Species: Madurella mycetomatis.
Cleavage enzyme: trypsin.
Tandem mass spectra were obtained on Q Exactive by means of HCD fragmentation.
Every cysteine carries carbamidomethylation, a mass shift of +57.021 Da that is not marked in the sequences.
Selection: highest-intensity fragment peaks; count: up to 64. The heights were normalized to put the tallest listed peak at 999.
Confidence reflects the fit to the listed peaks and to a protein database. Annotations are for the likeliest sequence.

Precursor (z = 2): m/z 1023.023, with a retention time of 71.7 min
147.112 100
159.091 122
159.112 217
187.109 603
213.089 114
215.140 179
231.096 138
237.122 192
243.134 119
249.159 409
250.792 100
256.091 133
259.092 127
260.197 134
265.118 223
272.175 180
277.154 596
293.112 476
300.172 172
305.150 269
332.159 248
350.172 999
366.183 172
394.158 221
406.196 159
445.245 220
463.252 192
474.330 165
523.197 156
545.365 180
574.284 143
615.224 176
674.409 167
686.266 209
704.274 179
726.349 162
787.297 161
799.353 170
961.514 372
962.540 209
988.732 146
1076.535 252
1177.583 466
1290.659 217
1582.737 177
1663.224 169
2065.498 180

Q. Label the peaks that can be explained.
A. 147.112 = y1 +K, 260.197 = y2 +L, 474.330 = y4 +TL, 545.365 = y5 +A, 674.409 = y6 +E, 961.514 = y9 +GTE, 1076.535 = y10 +N(deam), 1177.583 = y11 +T, 1290.659 = y12 +I, 187.109 = b2 +SV, 350.172 = b3 +Y, 463.252 = b4 +L, 332.159 = b3-18, 445.245 = b4-18, 159.112 = a2, 213.089 = int TE-18, 215.140 = int IT, 231.096 = int TE, 243.134 = int EI, 249.159 = int YL-28, 259.092 = int EE, 265.118 = int YE-28, 277.154 = int YL, 293.112 = int YE, 406.196 = int LYE

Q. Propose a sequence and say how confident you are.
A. SVYLYEITN(deam)GTEEATLLK (confidence 99%)

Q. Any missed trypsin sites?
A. Zero.